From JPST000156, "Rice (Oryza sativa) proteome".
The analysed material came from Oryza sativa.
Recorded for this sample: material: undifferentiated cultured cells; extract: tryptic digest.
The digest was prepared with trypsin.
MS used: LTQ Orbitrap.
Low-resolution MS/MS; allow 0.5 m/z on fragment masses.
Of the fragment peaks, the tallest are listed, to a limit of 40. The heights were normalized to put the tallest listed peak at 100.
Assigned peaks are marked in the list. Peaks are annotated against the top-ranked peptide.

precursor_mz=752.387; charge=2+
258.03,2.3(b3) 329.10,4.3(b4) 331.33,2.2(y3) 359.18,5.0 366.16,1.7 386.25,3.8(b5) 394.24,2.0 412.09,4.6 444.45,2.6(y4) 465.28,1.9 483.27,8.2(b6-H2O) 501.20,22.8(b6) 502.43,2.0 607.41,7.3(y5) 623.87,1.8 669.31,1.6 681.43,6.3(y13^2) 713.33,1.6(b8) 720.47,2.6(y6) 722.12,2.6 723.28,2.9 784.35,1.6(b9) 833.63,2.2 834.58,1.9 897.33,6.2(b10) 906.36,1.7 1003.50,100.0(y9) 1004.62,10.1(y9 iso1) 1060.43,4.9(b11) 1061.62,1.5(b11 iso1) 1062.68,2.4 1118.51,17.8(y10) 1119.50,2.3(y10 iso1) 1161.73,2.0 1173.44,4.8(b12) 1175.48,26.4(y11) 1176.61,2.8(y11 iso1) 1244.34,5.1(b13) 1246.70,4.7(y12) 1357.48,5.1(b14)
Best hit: AADAGDPDALYLALK - firm, 99%
PTMs: none | Chemical formula: C67H106N16O23 | Intensity explained: 88% | Cleavages seen: 12 of 14 | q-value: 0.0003 | Neutral mass: 1502.759 Da